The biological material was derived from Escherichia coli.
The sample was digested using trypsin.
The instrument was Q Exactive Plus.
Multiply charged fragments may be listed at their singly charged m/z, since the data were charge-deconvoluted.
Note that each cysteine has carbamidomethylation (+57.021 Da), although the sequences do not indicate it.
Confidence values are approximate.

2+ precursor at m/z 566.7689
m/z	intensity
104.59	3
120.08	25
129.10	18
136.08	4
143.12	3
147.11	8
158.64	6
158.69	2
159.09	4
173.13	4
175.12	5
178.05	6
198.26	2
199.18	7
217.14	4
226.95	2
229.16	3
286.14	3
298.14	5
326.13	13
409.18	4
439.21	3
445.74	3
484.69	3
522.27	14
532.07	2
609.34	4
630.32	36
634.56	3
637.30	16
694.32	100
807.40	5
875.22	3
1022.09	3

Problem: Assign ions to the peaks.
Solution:
175.12 y_1
409.18 y_3
522.27 y_4
637.30 y_5
694.32 y_6
807.40 y_7
326.13 b_3
439.21 b_4
630.32 y_6-CH4SO
298.14 a_3
286.14 int LGD

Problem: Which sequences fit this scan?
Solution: (pyro)-QDVLGDLM(ox)SR
Match confidence: firm
Also possible: -

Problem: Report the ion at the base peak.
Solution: For m/z 694.32, the assignment is y_6: the last 6 residues (GDLMSR), charge 1+.